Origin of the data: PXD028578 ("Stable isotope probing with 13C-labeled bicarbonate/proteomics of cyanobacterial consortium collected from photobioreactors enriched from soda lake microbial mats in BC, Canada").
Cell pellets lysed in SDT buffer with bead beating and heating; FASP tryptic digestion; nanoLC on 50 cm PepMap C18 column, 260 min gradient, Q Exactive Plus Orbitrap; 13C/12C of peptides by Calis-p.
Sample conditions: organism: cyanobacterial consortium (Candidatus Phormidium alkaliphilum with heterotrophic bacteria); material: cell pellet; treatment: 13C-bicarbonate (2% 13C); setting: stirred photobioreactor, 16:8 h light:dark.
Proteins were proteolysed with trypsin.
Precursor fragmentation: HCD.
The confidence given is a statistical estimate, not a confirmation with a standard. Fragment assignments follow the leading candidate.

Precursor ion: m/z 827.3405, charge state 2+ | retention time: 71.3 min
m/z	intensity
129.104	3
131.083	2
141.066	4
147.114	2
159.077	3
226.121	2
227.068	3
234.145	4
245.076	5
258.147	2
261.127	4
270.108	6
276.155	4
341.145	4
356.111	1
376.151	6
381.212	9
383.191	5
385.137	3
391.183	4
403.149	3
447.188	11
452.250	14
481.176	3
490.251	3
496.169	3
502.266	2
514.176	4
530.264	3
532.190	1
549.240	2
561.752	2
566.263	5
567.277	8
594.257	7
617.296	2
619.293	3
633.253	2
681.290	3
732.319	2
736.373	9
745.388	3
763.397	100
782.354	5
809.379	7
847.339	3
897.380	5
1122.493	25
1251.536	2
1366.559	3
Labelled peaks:
- 147.114: y1
- 276.155: y2
- 391.183: y3
- 490.251: y4
- 619.293: y5
- 782.354: y6
- 897.380: y7
- 1122.493: y9
- 561.752: y9++
- 1251.536: y10
- 1366.559: y11
- 159.077: b2
- 403.149: b4
- 532.190: b5
- 129.104: y1-H2O
- 258.147: y2-H2O
- 141.066: b2-H2O
- 270.108: b3-H2O
- 385.137: b4-H2O
- 514.176: b5-H2O
- 131.083: a2
- 341.145: int(PQD)
- 633.253: int(PQDYE)
- 732.319: int(PQDYEV)
Interpretation: GTEDEPQDYEVDEK, 0.99
Modified residues: none
Measured neutral mass: 1652.666 Da